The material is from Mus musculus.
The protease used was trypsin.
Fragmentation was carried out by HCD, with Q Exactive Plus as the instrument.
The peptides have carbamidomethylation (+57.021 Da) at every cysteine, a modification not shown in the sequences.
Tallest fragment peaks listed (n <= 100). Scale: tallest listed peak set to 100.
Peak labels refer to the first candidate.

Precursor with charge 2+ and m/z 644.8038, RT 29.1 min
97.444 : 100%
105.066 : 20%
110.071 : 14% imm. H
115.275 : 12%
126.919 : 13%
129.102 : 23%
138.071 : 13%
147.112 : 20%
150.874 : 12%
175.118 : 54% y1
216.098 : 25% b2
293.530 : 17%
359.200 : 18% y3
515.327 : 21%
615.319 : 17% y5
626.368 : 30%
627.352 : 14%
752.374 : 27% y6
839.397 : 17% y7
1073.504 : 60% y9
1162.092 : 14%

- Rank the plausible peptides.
  SQSFSHQQPSR [0.99]

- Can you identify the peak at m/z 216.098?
  The ion b2 gives the peak at m/z 216.098; it corresponds to the first 2 residues (SQ), charge 1+.

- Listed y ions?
  y1, y3, y5, y6, y7 and y9.

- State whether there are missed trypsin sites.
  No site was missed.

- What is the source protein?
  Trafficking protein particle complex subunit 14 (Trappc14, Q3UTZ3), residues 515 to 525.